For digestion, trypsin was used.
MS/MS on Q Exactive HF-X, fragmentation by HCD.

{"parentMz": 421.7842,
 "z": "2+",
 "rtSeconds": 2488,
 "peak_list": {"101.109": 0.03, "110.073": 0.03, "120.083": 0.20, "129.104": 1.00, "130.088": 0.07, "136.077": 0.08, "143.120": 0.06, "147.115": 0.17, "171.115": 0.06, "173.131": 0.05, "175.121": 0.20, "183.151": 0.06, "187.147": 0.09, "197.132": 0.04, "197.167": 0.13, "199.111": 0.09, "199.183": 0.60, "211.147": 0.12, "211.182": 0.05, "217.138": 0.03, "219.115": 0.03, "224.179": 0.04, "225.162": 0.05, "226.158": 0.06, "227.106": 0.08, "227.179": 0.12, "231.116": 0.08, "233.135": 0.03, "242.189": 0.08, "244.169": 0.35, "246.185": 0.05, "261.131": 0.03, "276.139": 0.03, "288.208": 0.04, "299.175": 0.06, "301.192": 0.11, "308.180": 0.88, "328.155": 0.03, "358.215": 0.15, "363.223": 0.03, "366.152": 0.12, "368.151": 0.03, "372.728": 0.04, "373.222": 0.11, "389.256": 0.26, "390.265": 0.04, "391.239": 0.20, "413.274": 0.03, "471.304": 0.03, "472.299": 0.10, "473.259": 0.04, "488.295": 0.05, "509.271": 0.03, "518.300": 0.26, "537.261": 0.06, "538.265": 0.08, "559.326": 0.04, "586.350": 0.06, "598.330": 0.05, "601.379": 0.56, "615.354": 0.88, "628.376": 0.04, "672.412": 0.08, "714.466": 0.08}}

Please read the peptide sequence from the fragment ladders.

With m/z 421.7842 and charge 2+, the precursor has a neutral mass of 841.554 Da.

The y-ion series, read from the C-terminus, with a start of 19.018 (water plus a proton):
y1 147.115: +128.097 = K
y2 244.169: +97.054 = P
y3 391.239: +147.070 = F
y5 601.379: +210.140 = a gap that fits L/I + P (order open)
y6 714.466: +113.087 = L/I
MH+ - last y ion: 128.10 = K

Result: KL[210.140]FPK, incomplete where a mass is shown. I and L are not distinguished.

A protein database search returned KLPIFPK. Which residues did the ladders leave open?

210.140 = PI (calculated 210.137)
Calculated mass 841.543 Da; observed 841.554 Da.

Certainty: near certain, 98%
Peak labels: {"101.109": "a1", "120.083": "imm(F)", "129.104": "y1-H2O", "130.088": "y1-NH3", "147.115": "y1", "224.179": "b2-H2O", "225.162": "b2-NH3", "226.158": "y2-H2O", "242.189": "b2", "244.169": "y2", "301.192": "y5++", "358.215": "internal PIF", "391.239": "y3", "413.274": "parent-NH3++", "471.304": "internal LPIF", "601.379": "y5", "714.466": "y6"}